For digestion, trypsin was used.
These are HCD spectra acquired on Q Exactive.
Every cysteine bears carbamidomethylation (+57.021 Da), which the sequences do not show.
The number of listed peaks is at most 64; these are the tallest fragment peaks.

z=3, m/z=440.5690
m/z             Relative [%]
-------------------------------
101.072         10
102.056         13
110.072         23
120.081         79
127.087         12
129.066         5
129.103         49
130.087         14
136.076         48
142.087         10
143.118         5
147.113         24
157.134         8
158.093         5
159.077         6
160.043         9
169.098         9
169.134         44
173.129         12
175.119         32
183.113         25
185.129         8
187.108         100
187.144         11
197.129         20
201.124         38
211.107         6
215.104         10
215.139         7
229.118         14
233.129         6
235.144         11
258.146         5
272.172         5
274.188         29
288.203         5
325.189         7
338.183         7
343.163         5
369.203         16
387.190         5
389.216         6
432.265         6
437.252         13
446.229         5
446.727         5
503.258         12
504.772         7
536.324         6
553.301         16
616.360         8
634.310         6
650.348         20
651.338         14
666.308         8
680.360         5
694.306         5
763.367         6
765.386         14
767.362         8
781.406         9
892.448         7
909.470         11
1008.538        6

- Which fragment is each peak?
  Imm-Q 101.072 | Imm-E 102.056 | Imm-F 120.081 | y1-H2O 129.103 | y1-NH3 130.087 | y1 147.113 | a2 187.108 | b2 215.104 | y2-H2O 258.146 | internal-PVQ 325.189 | y9^3+ 369.203 | y3-H2O 387.190 | y7-H2O^2+ 446.229 | y7-NH3^2+ 446.727 | y8^2+ 504.772 | y9^2+ 553.301 | y5 680.360 | y6 781.406 | y7-NH3 892.448 | y7 909.470 | y8 1008.538

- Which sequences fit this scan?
  DVPVQTFKEEK [very high]
Further peaks fit a co-eluting peptide: LDNVVYR (2+, m/z 439.74): y1 175.119 | b2 229.118 | y2 338.183 | b3 343.163 | y3 437.252 | y4 536.324 | y6 765.386